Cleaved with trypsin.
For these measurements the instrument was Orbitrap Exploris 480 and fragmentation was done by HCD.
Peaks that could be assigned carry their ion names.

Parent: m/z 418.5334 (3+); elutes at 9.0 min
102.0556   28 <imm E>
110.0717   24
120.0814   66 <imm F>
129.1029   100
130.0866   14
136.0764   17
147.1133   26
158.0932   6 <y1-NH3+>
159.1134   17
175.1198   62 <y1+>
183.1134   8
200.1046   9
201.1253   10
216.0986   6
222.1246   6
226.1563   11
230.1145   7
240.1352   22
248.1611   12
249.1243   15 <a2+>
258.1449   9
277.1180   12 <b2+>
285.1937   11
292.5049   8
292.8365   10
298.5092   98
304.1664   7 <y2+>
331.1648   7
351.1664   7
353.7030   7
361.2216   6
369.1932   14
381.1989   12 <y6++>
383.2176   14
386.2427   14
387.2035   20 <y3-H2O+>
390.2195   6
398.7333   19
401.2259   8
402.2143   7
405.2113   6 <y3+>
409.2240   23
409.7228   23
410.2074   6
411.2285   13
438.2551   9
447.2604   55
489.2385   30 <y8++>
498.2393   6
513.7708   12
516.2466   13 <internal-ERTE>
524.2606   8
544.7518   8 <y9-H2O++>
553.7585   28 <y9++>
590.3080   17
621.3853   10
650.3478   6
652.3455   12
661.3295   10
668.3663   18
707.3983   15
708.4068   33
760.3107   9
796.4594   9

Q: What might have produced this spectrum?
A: FETDAERTER 99%

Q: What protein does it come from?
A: Polysaccharide deacetylase family protein (DVU_1877, Q72AW3, Nitratidesulfovibrio vulgaris), residues 261 to 270.

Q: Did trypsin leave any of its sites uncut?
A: Cleavage did not occur after R7; the total is 1.